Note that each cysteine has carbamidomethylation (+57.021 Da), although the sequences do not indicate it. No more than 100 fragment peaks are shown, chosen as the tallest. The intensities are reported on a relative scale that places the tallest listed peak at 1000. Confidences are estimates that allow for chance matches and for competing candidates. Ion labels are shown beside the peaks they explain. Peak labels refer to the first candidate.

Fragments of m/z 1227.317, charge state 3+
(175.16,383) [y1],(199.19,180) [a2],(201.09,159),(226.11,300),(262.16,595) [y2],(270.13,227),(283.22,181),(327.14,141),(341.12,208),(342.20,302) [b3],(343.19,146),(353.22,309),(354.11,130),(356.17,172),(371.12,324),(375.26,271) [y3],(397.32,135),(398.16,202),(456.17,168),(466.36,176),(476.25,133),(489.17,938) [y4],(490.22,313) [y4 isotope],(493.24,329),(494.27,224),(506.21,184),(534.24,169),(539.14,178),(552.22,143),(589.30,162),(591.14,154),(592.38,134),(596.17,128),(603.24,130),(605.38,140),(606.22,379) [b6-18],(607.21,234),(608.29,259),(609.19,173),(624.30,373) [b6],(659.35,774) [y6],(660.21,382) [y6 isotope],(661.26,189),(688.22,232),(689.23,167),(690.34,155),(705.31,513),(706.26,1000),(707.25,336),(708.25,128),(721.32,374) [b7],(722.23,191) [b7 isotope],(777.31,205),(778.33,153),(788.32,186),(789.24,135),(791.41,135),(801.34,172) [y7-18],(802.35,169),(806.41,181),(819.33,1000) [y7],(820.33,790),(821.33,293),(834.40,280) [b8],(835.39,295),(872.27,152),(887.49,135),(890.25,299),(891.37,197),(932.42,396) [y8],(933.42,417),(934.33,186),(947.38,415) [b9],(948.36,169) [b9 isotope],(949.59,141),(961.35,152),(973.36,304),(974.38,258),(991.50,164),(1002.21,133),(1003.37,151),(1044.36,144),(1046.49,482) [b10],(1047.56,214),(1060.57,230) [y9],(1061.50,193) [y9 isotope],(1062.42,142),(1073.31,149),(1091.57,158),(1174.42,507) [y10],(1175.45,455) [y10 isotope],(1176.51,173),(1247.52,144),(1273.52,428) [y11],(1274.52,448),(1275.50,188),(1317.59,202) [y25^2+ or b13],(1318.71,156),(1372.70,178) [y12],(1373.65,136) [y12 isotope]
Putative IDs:
- IIDPQGPILVTVAPGDTYGDLATVVNQLCGLNLSR: 99%
Modifications: only the fixed ones
Matched intensity: 41%
Cleavages seen: 17 of 34
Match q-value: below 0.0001
Protein: Virion structural protein (SPN3US_0122, G5DEL5)
Location: 79-113
Organism: Salmonella phage
Observed mass: 3678.929 Da

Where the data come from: organism=Salmonella phage SPN3US. Sample conditions: material: cells; medium: M9CA medium with glucose. For digestion, trypsin was used. Instrument used: Orbitrap Fusion Lumos. Expect fragment mass errors of up to 0.5 m/z.